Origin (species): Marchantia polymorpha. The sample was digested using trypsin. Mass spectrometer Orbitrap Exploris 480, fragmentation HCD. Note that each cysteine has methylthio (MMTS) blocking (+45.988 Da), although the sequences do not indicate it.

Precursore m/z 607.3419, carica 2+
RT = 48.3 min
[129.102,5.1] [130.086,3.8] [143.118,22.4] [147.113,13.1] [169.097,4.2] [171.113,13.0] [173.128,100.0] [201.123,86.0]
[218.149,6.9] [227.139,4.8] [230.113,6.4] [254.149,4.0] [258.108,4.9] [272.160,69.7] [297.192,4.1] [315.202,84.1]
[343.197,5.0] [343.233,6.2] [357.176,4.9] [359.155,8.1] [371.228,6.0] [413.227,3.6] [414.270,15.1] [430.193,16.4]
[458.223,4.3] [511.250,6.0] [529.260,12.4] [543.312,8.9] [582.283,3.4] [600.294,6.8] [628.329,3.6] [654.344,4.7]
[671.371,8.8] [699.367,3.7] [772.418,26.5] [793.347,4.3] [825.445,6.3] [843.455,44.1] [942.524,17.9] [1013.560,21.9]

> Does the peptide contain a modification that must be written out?
Modifications to report: none.

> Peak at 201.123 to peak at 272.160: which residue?
The difference is 71.037, which corresponds to alanine (A), residue mass 71.037.

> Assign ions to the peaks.
129.10 = y1-H2O | 130.09 = y1-NH3 | 143.12 = AV-CO internal | 147.11 = y1 | 169.10 = PA internal | 171.11 = AV internal | 173.13 = a2 | 201.12 = b2 | 218.15 = y2 | 230.11 = TQ internal | 254.15 = b3-H2O | 258.11 = QE internal | 272.16 = b3 | 297.19 = y3-H2O | 315.20 = y3 | 343.20 = AVAT internal | 343.23 = a4 | 357.18 = QEV internal | 359.16 = TQE internal | 371.23 = b4 | 413.23 = y8-H2O++ | 414.27 = y4 | 430.19 = ATQE internal | 458.22 = TQEV internal | 543.31 = b6 | 654.34 = b7-NH3 | 671.37 = b7 | 772.42 = y7 | 825.45 = y8-H2O | 843.46 = y8 | 942.52 = y9 | 1013.56 = y10

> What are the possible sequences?
SLAVATQEVPAK, probability 99%

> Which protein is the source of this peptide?
Plasma membrane ATPase (Mp_3g12390, A0AAF6B024), residues 461 to 472.